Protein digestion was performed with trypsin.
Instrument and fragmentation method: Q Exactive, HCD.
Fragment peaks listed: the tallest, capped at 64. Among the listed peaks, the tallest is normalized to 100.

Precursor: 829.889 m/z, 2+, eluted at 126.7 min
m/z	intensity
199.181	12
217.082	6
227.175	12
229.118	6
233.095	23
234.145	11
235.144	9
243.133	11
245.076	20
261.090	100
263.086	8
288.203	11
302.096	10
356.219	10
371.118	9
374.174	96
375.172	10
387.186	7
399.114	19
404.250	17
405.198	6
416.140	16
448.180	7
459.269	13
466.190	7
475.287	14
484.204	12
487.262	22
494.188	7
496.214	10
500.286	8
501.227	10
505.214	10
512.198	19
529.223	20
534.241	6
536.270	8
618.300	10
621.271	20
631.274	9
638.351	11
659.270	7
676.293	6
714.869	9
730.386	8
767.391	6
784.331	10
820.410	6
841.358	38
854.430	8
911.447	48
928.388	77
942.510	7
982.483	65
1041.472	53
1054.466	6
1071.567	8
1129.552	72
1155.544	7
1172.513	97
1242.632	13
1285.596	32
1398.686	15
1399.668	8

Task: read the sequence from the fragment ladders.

The precursor sits at m/z 829.889 with charge 2+, so the neutral mass is 1657.763 Da.

y ladder as read from the C-terminus, with water plus a proton (19.018) as the base:
y? 405.198: +386.180 = a gap, not read here
y? 534.241: +129.043 = E
y? 621.271: +87.030 = S
y? 784.331: +163.060 = Y
y? 841.358: +57.027 = G
y? 928.388: +87.030 = S
y? 1041.472: +113.084 = L/I
y? 1172.513: +131.041 = M
y? 1285.596: +113.083 = L/I
y? 1398.686: +113.090 = L/I
From the last y ion to the intact peptide (MH+): 260.08 = a gap that may be E + M (this step gives no order)

Stepping through the b ions from the N-terminus, beginning from a proton (1.007):
b2 261.090: +260.083 = a gap that may be E + M (this step gives no order)
b3 374.174: +113.084 = L/I
b4 487.262: +113.088 = L/I
b5 618.300: +131.038 = M

These steps get as far as {260.083}LLMLSGYSE{386.180}, leaving the gaps open. L stands for leucine or isoleucine, which have the same mass.

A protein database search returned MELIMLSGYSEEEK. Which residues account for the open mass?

260.083 Da is ME, whose residues add up to 260.083.
386.180 Da is EEK, whose residues add up to 386.180.
Its calculated mass is 1657.758 Da, and the precursor gives 1657.763.

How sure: high, 99%
Annotation: 405.198 [y3 +EEK]; 534.241 [y4 +E]; 621.271 [y5 +S]; 784.331 [y6 +Y]; 841.358 [y7 +G]; 928.388 [y8 +S]; 1041.472 [y9 +L]; 1172.513 [y10 +M]; 1285.596 [y11 +I]; 1398.686 [y12 +L]; 261.090 [b2 +ME]; 374.174 [b3 +L]; 487.262 [b4 +I]; 618.300 [b5 +M]; 387.186 [y3-H2O]; 233.095 [a2]; 199.181 [int. LI-CO]; 217.082 [int. SE]; 227.175 [int. LI]; 243.133 [int. EL]; 356.219 [int. ELI]